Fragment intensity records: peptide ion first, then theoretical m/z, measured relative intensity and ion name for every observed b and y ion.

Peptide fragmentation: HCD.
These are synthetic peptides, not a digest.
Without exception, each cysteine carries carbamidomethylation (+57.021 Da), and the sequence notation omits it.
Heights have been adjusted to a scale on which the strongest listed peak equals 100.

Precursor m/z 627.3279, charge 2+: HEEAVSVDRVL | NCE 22
267.11 73 b2
387.27 17 y3
396.15 22 b3
467.19 15 b4
512.25 13 b9^2
561.78 46 b10^2
566.26 43 b5
688.40 41 y6
787.47 18 y7
858.50 25 y8
867.38 11 b8
987.55 100 y9
1116.59 35 y10

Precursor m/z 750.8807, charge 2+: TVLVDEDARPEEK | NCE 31
147.11 8 y1
201.12 100 b2
276.16 11 y2
314.21 69 b3
413.28 7 b4
487.23 4 y8^2
502.25 18 y4
528.30 4 b5
544.75 7 y9^2
594.28 24 y10^2
650.82 87 y11^2
658.35 8 y5
700.36 8 y12^2
729.39 39 y6
772.37 3 b7
844.42 16 y7
973.46 24 y8
999.51 11 b9
1088.49 86 y9
1187.55 55 y10
1225.61 6 b11
1300.64 44 y11
1354.65 4 b12

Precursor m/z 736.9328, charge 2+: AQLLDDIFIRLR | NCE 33
175.12 27 y1
200.10 82 b2
288.20 8 y2
313.19 43 b3
409.27 79 y6^2
426.27 5 b4
444.30 5 y3
466.79 100 y7^2
524.30 7 y8^2
541.30 3 b5
557.39 3 y4
580.84 9 y9^2
637.39 23 y10^2
656.33 9 b6
701.41 8 y11^2
704.46 9 y5
769.41 2 b7
817.54 24 y6
932.57 12 y7
1047.59 12 y8
1160.68 9 y9
1185.66 7 b10
1273.76 7 y10
1298.75 7 b11

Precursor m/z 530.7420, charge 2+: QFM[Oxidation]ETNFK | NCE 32
147.11 51 y1
276.13 9 b2
294.18 57 y2
393.18 20 y6^2
408.22 41 y3
423.17 3 b3
466.71 10 y7^2
509.27 84 y4
638.31 100 y5
785.35 61 y6
914.37 4 b7
932.42 13 y7

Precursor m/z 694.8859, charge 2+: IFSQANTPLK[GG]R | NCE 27
175.12 25 y1
261.16 49 b2
348.19 16 b3
476.25 7 b4
547.29 18 b5
564.81 50 y9^2
627.39 100 y4
638.34 33 y10^2
661.33 11 b6
728.44 46 y5
762.38 9 b7
842.48 78 y6
913.52 82 y7
1041.58 18 y8
1128.61 69 y9
1214.65 8 b10

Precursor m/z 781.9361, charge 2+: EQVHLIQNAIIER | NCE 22
175.12 20 y1
258.11 7 b2
304.16 13 y2
357.18 14 b3
417.25 20 y3
494.24 42 b4
601.37 6 y5
603.85 100 y10^2
607.32 62 b5
653.39 55 y11^2
715.41 24 y6
717.41 16 y12^2
720.40 41 b6
843.47 65 y7
848.46 18 b7
956.55 93 y8
1069.64 54 y9
1146.63 14 b10
1206.70 32 y10
1388.75 4 b12